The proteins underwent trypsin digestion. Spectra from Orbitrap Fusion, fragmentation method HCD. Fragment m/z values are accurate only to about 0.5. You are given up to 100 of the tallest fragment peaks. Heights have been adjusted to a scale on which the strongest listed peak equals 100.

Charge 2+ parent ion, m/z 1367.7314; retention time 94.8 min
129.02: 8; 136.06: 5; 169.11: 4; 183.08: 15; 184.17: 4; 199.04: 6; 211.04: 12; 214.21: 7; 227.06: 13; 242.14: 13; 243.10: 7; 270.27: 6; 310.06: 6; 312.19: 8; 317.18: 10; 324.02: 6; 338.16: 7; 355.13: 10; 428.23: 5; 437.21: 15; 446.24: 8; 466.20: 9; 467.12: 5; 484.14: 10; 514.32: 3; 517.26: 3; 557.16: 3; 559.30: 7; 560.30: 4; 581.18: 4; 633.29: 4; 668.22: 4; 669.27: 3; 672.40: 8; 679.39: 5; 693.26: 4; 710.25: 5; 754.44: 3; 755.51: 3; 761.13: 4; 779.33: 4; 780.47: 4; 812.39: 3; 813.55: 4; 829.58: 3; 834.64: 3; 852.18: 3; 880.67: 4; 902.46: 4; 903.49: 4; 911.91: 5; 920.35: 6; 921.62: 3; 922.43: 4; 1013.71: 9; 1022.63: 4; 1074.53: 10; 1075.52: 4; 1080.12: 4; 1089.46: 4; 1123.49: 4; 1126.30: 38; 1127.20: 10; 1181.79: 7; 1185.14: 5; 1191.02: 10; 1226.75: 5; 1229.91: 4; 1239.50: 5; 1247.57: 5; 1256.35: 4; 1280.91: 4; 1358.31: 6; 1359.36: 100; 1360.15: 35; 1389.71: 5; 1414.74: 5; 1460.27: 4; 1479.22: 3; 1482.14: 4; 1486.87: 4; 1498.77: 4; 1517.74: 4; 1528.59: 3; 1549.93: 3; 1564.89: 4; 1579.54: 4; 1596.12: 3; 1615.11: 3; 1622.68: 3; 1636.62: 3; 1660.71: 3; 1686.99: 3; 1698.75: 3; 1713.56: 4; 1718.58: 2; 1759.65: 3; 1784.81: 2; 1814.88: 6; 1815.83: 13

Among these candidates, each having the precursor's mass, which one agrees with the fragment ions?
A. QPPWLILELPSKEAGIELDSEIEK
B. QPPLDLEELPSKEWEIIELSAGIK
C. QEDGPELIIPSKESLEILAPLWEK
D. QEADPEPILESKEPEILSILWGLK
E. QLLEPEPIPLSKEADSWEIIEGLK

The answer is QLLEPEPIPLSKEADSWEIIEGLK, option E. The b and y ions that match come to 3 for A, 3 for B, 6 for C, 5 for D and 18 for E.

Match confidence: firm
Fragment assignments:
129.02,y1-18
214.21,a2
242.14,b2
317.18,y3
338.16,b3-17
355.13,b3
428.23,y4-18
446.24,y4
466.20,b4-18
484.14,b4
559.30,y5
581.18,b5
672.40,y6
693.26,b6-17
710.25,b6
779.33,a7
902.46,b8-18
903.49,b8-17
920.35,b8
1074.53,y9
1075.52,y9 M+1
1126.30,y20^2
1191.02,y21^2
1389.71,y12
1517.74,y13
1660.71,b15
1814.88,y16